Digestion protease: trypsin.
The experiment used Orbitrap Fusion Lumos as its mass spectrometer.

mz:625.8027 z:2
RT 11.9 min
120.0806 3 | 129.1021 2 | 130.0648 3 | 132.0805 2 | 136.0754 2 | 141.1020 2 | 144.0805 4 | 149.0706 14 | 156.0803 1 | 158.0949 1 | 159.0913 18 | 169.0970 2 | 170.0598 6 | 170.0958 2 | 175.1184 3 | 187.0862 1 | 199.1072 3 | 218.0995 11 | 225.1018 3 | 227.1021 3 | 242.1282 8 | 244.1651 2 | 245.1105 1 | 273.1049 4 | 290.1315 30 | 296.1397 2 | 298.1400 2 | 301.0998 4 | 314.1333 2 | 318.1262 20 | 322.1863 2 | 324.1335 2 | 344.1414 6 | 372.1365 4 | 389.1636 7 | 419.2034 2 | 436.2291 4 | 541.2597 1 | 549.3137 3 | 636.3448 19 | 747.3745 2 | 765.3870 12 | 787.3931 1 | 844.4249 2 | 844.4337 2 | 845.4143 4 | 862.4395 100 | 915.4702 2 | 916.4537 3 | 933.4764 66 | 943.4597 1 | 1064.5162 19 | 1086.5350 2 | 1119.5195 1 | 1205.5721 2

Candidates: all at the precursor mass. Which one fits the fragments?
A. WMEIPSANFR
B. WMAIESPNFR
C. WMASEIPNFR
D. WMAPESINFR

D (WMAPESINFR).

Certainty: very strong, 99%
Matched peaks: 120.0806 = imm F, 141.1020 = internal AP-CO, 159.0913 = imm W, 169.0970 = internal AP, 175.1184 = y1, 199.1072 = internal PE-CO, 227.1021 = internal PE, 290.1315 = a2, 298.1400 = internal APE, 314.1333 = internal PES, 318.1262 = b2, 322.1863 = y2, 389.1636 = b3, 419.2034 = y3-NH3, 436.2291 = y3, 541.2597 = internal PESIN, 549.3137 = y4, 636.3448 = y5, 747.3745 = y6-H2O, 765.3870 = y6, 844.4337 = y7-H2O, 845.4143 = y7-NH3, 862.4395 = y7, 915.4702 = y8-H2O, 916.4537 = y8-NH3, 933.4764 = y8, 1064.5162 = y9